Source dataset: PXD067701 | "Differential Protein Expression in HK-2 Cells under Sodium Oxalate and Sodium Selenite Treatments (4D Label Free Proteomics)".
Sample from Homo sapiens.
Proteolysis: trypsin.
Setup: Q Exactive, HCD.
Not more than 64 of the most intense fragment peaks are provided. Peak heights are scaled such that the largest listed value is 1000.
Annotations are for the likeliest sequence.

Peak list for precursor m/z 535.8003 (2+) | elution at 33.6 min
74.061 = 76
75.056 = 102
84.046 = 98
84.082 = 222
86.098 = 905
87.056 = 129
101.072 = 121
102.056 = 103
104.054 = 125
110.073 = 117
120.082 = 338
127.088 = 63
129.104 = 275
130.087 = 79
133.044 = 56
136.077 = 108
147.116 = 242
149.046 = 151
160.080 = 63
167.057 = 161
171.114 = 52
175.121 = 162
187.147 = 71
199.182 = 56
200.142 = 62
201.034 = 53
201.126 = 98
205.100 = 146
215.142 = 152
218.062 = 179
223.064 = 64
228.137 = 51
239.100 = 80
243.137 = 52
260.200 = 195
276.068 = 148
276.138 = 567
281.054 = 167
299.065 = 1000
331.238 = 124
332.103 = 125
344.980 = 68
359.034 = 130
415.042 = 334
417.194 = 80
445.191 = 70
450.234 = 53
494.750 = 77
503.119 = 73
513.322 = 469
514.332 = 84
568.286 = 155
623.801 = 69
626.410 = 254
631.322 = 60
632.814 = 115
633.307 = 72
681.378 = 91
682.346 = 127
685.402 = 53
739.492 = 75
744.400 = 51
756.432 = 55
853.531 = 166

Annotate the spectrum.
84.046 Imm-Q-NH3, 86.098 Imm-L/I, 87.056 Imm-N, 101.072 Imm-Q, 133.044 Imm-C(cam), 175.121 y_1, 218.062 b_2, 332.103 b_3, 417.194 a_4, 445.191 b_4, 513.322 y_4, 626.410 y_5, 739.492 y_6, 853.531 y_7

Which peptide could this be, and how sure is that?
* GC(+57.02)NIIPLQR [99%]

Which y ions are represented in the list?
y1, y4, y5, y6 and y7.

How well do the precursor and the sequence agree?
Error +14.7 ppm vs. calculated m/z 535.7924.

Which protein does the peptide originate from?
26S proteasome non-ATPase regulatory subunit 9 (PSMD9, O00233), residues 215 to 223.

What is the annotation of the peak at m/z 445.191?
The annotation at m/z 445.191 is b_4, which stands for the first 4 residues (GCNI), charge 1+.